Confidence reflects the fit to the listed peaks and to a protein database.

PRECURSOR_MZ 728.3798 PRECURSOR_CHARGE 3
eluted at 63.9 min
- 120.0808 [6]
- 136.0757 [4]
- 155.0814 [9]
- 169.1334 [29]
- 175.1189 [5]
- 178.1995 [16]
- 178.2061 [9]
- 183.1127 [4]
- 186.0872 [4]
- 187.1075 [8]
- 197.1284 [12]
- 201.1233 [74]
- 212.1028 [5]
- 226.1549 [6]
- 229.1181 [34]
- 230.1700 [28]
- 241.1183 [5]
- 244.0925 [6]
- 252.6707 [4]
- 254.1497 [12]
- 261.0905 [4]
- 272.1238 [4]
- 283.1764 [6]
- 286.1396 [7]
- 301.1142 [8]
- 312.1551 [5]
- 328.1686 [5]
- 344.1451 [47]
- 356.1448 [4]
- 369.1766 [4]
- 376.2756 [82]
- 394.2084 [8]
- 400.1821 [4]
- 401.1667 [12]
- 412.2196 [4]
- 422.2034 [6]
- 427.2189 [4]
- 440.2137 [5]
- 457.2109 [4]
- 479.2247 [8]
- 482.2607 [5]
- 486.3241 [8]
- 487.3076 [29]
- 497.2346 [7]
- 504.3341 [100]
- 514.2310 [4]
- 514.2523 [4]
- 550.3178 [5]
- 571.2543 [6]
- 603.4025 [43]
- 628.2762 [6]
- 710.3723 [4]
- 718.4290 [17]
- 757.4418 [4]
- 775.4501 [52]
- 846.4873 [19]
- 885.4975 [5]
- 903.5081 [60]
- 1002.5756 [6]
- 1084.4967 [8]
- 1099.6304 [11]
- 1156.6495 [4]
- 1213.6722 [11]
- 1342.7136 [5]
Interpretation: DIDLGPVMEGGPVGAGDVQK(+229.16), high
Monoisotopic mass: 2182.1143 Da | Cleavages seen: 16 of 19 | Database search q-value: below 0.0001 | From protein: Transport and Golgi organization protein 1 homolog (Mia3, Q8BI84) | Protein positions: 1135-1154 | Observed mass: 2182.118 Da | Residues whose order the peaks leave open: D1-I2, L4-G5, P6-V7
Fragment matches:
155.0814 → int. GP
169.1334 → int. PV-CO
186.0872 → int. GAG
197.1284 → int. PV
201.1233 → a2
212.1028 → int. GGP
229.1181 → b2
230.1700 → tag ion
244.0925 → int. EGG
252.6707 → y2(2+)
254.1497 → int. GPV
261.0905 → int. ME
272.1238 → int. GDV
286.1396 → int. DLG
301.1142 → int. GAGD
328.1686 → int. PVM
344.1451 → b3
376.2756 → y1
400.1821 → int. GDVQ
457.2109 → int. PVME
486.3241 → y2-H2O
487.3076 → y2-NH3
497.2346 → int. PVGAGD
504.3341 → y2
514.2310 → int. PVMEG
514.2523 → b5
550.3178 → y9(2+)
571.2543 → int. PVMEGG
603.4025 → y3
710.3723 → b7
718.4290 → y4
757.4418 → y5-H2O
775.4501 → y5
846.4873 → y6
885.4975 → y7-H2O
903.5081 → y7
1002.5756 → y8
1084.4967 → b11
1099.6304 → y9
1156.6495 → y10
1213.6722 → y11
1342.7136 → y12

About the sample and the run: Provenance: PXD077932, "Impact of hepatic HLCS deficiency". Species sampled: Mus musculus. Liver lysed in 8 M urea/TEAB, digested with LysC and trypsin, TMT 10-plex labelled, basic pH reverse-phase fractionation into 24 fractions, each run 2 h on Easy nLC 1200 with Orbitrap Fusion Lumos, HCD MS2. Sample conditions: run type: fraction series; material: liver; genotype: Hlcs floxed; time: 24 h fasted; tmt mix: eGFP-injected control and iCre-injected Hlcs liver knockout; fraction: 20. Proteins were proteolysed with trypsin. Mass spectrometer Orbitrap Fusion Lumos, fragmentation HCD.